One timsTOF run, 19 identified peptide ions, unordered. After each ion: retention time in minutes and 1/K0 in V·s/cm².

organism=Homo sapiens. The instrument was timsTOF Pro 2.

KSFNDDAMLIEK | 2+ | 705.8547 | 51.9 min | 1.044
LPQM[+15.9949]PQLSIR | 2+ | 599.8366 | 57.0 min | 0.954
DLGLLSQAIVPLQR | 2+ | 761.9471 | 93.5 min | 1.041
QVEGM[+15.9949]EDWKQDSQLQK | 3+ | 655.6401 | 40.6 min | 0.919
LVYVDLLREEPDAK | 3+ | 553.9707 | 71.4 min | 0.886
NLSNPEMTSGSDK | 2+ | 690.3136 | 35.5 min | 0.989
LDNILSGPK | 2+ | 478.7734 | 52.2 min | 0.828
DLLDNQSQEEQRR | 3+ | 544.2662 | 35.4 min | 0.861
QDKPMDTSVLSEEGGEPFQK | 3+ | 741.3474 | 60.6 min | 0.947
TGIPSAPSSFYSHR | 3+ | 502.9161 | 53.3 min | 0.831
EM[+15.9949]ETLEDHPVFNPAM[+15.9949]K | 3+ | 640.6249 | 53.6 min | 0.989
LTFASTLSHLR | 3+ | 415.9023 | 62.1 min | 0.795
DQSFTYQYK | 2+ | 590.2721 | 47.2 min | 0.927
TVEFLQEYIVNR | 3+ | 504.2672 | 78.9 min | 0.835
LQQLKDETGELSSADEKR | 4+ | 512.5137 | 41.5 min | 0.874
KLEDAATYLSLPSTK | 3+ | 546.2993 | 65.1 min | 0.859
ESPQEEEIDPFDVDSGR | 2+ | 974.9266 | 70.7 min | 1.142
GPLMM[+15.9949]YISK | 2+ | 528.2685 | 57.1 min | 0.905
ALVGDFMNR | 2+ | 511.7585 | 60.7 min | 0.873